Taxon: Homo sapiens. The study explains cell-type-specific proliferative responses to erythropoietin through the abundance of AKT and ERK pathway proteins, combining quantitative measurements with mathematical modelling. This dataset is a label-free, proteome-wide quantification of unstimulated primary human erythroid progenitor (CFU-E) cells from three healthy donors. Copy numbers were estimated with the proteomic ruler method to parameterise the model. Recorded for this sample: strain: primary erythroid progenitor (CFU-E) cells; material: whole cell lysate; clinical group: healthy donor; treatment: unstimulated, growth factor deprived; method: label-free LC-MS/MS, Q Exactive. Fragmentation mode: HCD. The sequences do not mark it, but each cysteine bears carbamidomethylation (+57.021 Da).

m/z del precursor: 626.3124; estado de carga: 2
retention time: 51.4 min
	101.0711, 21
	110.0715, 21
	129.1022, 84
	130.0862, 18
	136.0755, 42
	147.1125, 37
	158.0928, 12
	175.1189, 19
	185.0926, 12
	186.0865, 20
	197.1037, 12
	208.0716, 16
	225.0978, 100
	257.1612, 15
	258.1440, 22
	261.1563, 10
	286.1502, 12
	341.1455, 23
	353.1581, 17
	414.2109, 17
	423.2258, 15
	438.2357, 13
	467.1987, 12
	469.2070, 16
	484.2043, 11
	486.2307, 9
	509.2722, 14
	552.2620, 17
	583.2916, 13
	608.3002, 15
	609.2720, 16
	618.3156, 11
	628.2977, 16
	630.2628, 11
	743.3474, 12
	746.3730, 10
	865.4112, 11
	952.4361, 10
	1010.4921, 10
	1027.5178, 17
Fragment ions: Q immonium at 101.07; H immonium at 110.07; y1-H2O at 129.10; y1-NH3 at 130.09; Y immonium at 136.08; y1 at 147.11; a2 at 197.10; b2 at 225.10; y2-H2O at 257.16; y2-NH3 at 258.14; b3 at 353.16; y3 at 438.24; b4 at 467.20; y4 at 509.27; b5 at 630.26; b6 at 743.35; y8-NH3 at 1010.49; y8 at 1027.52
First choice: SHQNYIAYQK, 0.99
Modifications: none
From protein: Ubiquitin carboxyl-terminal hydrolase 48 (USP48, Q86UV5)
Location: 920-929
Observed mass: 1250.610 Da